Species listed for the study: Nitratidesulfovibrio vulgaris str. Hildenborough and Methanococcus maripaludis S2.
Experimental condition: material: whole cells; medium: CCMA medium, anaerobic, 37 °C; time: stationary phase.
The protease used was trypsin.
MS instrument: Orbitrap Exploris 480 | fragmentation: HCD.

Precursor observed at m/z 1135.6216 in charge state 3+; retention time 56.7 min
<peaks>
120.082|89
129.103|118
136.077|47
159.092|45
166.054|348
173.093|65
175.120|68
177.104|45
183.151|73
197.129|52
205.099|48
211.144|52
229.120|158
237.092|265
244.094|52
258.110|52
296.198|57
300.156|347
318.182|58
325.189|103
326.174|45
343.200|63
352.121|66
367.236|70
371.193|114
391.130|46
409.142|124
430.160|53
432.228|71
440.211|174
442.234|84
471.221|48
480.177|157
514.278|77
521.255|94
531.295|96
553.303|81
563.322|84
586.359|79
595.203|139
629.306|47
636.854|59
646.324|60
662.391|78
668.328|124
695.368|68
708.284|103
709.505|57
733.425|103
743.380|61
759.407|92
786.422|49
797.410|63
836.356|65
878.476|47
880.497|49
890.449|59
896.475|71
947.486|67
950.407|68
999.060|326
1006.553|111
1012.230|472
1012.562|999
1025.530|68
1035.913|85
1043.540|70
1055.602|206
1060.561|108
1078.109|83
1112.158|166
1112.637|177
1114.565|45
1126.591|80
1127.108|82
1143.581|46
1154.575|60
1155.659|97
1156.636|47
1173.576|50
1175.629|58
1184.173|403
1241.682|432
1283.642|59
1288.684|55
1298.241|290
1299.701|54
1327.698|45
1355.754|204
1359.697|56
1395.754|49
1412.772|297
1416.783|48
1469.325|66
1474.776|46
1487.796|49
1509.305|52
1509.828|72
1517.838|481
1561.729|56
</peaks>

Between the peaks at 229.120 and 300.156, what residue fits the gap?
The observed gap, 71.036, agrees with the residue mass of alanine (A), 71.037.

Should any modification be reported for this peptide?
None to report.

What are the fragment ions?
175.120 (y1); 229.120 (b2); 258.110 (DAA internal); 300.156 (b3); 325.189 (PLN internal); 343.200 (a4); 371.193 (b4); 553.303 (PLNDL internal); 563.322 (b6-H2O); 636.854 (y10^2+); 668.328 (PLNDLD internal); 695.368 (b7); 786.422 (y13^2+); 878.476 (y15^2+); 999.060 (y18^2+); 1055.602 (y19^2+); 1112.158 (y20^2+); 1155.659 (y21^2+); 1184.173 (y22^2+); 1241.682 (y23^2+); 1298.241 (y24^2+); 1355.754 (y25^2+); 1412.772 (y26^2+); 1469.325 (y27^2+); 1509.305 (y28-NH3^2+); 1517.838 (y28^2+)

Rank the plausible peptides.
LDAAPLNDLDGSLIGAIALIADLTVIREQEER [almost certain, 99%]